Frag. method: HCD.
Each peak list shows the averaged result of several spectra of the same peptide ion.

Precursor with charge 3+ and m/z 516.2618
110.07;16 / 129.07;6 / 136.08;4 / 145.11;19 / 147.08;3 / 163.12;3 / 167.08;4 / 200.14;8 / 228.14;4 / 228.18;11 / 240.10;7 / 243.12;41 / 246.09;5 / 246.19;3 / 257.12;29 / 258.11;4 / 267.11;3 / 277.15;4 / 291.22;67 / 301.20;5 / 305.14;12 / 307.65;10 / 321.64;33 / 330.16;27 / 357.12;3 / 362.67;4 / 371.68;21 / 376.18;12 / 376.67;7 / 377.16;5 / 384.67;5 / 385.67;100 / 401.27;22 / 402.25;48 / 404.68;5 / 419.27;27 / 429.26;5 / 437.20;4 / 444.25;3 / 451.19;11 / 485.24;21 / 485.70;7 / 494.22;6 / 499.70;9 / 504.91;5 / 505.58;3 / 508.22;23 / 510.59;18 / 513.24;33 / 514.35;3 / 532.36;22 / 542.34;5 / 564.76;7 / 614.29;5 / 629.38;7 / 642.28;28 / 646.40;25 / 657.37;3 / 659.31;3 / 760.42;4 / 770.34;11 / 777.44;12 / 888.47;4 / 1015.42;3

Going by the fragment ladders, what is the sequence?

For precursor m/z 516.2618 and charge 3+: neutral mass 1545.764 Da.

y-ion series, C-terminus onward, starting at 19.018 (water plus a proton):
y1 291.22: +272.20 = K(+144.10)
y2 419.27: +128.05 = Q
y3 532.36: +113.09 = L/I
y4 646.40: +114.04 = N
y5 777.44: +131.04 = M
Last y ion to MH+: 769.33 = a gap, left open

b ladder from the N-terminus, baseline proton = 1.007:
b ion 305.14: +304.13 = a mass that would fit C + G, after taking off the terminal +144.10
b ion 376.18: +71.04 = A
b ion 513.24: +137.06 = H
b ion 642.28: +129.04 = E
b ion 770.34: +128.06 = Q
b ion 1015.42: +245.08 = a mass that would fit M + N
Whole peptide (MH+, less water) minus the last b ion: 513.34 = a gap, left open

Partial sequence: {304.13}AHEQMNLQK[+144.1021]. Any L could be I.

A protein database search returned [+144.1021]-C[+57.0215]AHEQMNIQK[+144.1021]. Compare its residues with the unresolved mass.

- [+144.1021]-C[+57.0215]: calculated 304.133, observed 304.13
The peptide's calculated mass is 1545.764 Da.

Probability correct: 99%
Annotated peaks:
* 291.22 = y1
* 419.27 = y2
* 532.36 = y3
* 646.40 = y4
* 777.44 = y5
* 305.14 = b1
* 376.18 = b2
* 513.24 = b3
* 257.12 = b3++
* 642.28 = b4
* 321.64 = b4++
* 770.34 = b5
* 385.67 = b5++
* 451.19 = b6++
* 1015.42 = b7
* 508.22 = b7++
* 564.76 = b8++
* 401.27 = y2-H2O
* 402.25 = y2-NH3
* 514.35 = y3-H2O
* 629.38 = y4-NH3
* 760.42 = y5-NH3
* 888.47 = y6-NH3
* 376.67 = b5-H2O++
* 377.16 = b5-NH3++
* 499.70 = b7-NH3++
* 277.15 = a1
* 485.24 = a3
* 614.29 = a4
* 510.59 = precursor-NH3+++
* 200.14 = int NI-CO
* 228.14 = int NI
* 240.10 = int EQ-H2O
* 246.09 = int MN
* 258.11 = int EQ
* 267.11 = int HE
* 110.07 = immonium H
* 145.11 = cleaved tag